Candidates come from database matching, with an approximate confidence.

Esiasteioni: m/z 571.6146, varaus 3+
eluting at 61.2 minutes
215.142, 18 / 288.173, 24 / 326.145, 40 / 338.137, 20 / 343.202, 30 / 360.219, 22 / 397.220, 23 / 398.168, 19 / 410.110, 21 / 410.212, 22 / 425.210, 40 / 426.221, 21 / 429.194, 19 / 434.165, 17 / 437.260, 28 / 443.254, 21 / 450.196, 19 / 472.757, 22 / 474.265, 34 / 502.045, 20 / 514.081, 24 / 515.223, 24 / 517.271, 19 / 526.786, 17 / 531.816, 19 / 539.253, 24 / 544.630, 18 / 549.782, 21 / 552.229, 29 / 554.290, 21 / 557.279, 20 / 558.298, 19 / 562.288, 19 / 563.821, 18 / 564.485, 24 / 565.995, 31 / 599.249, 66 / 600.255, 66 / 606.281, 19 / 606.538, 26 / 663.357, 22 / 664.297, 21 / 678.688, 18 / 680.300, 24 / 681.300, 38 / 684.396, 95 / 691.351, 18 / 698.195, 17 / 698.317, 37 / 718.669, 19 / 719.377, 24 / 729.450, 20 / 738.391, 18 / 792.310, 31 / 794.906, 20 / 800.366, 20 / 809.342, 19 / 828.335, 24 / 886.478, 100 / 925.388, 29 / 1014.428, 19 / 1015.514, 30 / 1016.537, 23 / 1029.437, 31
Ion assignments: 360.22 is y3, 474.27 is y4, 684.40 is y6, 886.48 is y7, 1015.51 is y8, 599.25 is b5, 698.32 is b6, 1029.44 is b8, 343.20 is y3-NH3, 554.29 is y5-NH3, 434.17 is b4-H2O, 680.30 is b6-H2O, 681.30 is b6-NH3, 809.34 is b7-H2O, 326.15 is internal PNN, 338.14 is internal SSY, 398.17 is internal SYF, 425.21 is internal PNNV, 539.25 is internal YFVE
Best candidate: NSSYFVEW[Oxidation]IPNNVK - 0.40
Measured neutral mass: 1711.822 Da

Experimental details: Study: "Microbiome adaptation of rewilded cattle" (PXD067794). Species sampled: Bos taurus. The peptides come from proteins digested with trypsin. MS used: timsTOF Pro.